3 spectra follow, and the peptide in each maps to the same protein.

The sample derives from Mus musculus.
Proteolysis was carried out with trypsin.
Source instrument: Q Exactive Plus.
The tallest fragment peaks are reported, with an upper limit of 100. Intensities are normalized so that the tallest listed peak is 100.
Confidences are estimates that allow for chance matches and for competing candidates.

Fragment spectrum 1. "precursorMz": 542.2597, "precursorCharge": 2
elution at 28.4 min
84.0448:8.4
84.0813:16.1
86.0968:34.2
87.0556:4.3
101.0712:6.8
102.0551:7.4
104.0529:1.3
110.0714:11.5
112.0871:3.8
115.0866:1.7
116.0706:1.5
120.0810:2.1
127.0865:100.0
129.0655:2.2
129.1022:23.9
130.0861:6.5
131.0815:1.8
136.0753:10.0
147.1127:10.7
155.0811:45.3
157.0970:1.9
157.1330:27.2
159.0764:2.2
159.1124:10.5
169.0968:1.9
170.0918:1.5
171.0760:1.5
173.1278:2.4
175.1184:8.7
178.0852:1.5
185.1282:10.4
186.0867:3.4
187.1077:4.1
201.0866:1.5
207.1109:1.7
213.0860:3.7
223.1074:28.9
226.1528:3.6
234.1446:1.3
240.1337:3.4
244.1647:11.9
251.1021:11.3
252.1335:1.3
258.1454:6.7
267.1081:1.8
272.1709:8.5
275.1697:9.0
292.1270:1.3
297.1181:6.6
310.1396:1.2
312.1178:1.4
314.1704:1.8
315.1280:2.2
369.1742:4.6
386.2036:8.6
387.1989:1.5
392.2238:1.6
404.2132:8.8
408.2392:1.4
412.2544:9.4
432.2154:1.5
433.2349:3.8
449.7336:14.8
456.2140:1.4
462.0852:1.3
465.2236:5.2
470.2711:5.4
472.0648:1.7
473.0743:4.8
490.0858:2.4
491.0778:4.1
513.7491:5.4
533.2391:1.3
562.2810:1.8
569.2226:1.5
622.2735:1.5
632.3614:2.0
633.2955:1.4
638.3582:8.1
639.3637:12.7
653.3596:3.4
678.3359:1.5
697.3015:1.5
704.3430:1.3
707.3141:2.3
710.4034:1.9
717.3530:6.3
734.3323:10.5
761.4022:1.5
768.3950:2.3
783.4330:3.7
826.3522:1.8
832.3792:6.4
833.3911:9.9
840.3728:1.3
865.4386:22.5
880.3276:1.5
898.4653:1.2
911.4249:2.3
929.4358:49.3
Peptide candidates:
  GPPN(+0.98)GM(+15.99)TPAPK - 0.99
Fragment ions:
147.1127 → y1
244.1647 → y2
412.2544 → y4
717.3530 → y7
832.3792 → y8
929.4358 → y9
465.2236 → y9 2+
513.7491 → y10 2+
155.0811 → b2
252.1335 → b3
129.1022 → y1-H2O
130.0861 → y1-NH3
226.1528 → y2-H2O
653.3596 → y7-CH4SO
865.4386 → y9-CH4SO
911.4249 → y9-H2O
456.2140 → y9-H2O 2+
127.0865 → a2
310.1396 → int PPN(+0.98)
84.0813 → K-NH3 immonium
104.0529 → M immonium

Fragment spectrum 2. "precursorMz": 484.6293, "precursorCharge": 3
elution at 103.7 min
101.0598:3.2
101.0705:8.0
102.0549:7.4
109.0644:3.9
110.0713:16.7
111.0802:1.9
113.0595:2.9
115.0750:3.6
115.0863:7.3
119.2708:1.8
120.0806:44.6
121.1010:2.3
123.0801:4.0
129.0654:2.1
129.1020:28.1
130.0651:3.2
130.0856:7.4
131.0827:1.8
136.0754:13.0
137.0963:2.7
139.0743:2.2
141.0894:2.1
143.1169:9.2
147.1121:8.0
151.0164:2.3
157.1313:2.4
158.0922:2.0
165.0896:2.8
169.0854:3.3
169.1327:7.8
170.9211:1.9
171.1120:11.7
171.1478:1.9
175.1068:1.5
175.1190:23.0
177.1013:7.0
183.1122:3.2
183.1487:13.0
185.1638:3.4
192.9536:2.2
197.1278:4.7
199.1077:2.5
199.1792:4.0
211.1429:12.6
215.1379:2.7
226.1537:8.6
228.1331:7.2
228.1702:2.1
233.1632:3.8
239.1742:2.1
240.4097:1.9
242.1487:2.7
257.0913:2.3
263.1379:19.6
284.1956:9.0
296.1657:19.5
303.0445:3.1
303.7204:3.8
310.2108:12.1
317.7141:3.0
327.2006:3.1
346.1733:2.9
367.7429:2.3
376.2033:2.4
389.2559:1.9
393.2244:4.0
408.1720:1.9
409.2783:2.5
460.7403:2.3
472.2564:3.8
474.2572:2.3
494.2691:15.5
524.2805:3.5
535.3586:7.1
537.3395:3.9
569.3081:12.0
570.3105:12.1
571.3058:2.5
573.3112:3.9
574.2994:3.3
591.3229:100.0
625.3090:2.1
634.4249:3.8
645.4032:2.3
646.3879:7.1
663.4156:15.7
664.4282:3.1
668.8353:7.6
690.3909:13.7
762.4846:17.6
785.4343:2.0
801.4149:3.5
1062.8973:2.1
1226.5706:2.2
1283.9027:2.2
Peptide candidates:
  PKPLVVQVPTFAR - 0.99
Fragment ions:
175.1190 → y1
393.2244 → y3
494.2691 → y4
591.3229 → y5
296.1657 → y5 2+
690.3909 → y6
226.1537 → b2
535.3586 → b5
634.4249 → b6
317.7141 → b6 2+
762.4846 → b7
158.0922 → y1-NH3
376.2033 → y3-NH3
573.3112 → y5-H2O
574.2994 → y5-NH3
801.4149 → y7-NH3
169.1327 → int VP-CO
171.1120 → int PT-CO
183.1487 → int PL-CO
197.1278 → int VP
199.1077 → int PT
211.1429 → int PL
228.1331 → int VQ
310.2108 → int PLV
327.2006 → int VVQ
346.1733 → int PTF
409.2783 → int PLVV
537.3395 → int PLVVQ
101.0705 → Q immonium
120.0806 → F immonium

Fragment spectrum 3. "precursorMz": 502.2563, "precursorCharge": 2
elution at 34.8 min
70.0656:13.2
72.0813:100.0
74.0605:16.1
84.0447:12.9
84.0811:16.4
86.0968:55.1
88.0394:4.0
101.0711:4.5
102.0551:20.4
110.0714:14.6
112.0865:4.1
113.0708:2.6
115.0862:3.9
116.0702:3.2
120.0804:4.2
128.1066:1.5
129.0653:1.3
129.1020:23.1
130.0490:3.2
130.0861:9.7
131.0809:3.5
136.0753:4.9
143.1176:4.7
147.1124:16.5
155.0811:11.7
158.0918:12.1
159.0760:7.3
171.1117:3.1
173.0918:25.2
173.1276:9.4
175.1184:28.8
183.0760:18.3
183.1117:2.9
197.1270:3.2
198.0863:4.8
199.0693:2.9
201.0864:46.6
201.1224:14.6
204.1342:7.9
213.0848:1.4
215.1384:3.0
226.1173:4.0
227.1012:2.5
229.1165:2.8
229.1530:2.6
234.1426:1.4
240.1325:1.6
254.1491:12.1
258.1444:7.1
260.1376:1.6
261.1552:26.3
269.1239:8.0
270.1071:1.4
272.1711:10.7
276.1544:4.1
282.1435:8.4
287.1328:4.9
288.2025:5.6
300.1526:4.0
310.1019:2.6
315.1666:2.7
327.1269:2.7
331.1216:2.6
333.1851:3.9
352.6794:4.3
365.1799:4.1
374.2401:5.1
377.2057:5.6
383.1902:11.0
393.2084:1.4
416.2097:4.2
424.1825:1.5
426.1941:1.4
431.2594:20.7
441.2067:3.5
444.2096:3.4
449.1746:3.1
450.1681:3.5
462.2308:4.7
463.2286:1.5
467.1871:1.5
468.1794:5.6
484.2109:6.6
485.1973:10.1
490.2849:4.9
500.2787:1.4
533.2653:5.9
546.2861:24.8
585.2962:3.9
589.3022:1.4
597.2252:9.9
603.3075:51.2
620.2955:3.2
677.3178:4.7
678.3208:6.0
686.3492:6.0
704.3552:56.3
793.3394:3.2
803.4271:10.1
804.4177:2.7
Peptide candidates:
  EAVTGN(+0.98)GIGGK - 0.99
Fragment ions:
147.1124 → y1
204.1342 → y2
261.1552 → y3
374.2401 → y4
431.2594 → y5
546.2861 → y6
603.3075 → y7
704.3552 → y8
352.6794 → y8 2+
803.4271 → y9
201.0864 → b2
300.1526 → b3
129.1020 → y1-H2O
130.0861 → y1-NH3
686.3492 → y8-H2O
393.2084 → y9-H2O 2+
183.0760 → b2-H2O
282.1435 → b3-H2O
383.1902 → b4-H2O
102.0551 → a1
173.0918 → a2
131.0809 → int TG-CO
143.1176 → int AV-CO
159.0760 → int TG
171.1117 → int AV
173.1276 → int VT-CO
183.1117 → int VT-H2O
201.1224 → int VT
240.1325 → int VTG-H2O
258.1444 → int VTG
331.1216 → int TGN(+0.98)G
72.0813 → V immonium
74.0605 → T immonium
84.0447 → E-H2O immonium
84.0811 → K-NH3 immonium
86.0968 → L/I immonium

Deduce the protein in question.
E3 SUMO-protein ligase CBX4 (Cbx4, O55187).

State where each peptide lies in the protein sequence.
PKPLVVQVPTFAR (76-88), GPPNGMTPAPK (228-238), EAVTGNGIGGK (239-249).

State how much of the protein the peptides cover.
Covered: 35 of 551 residues = 6%.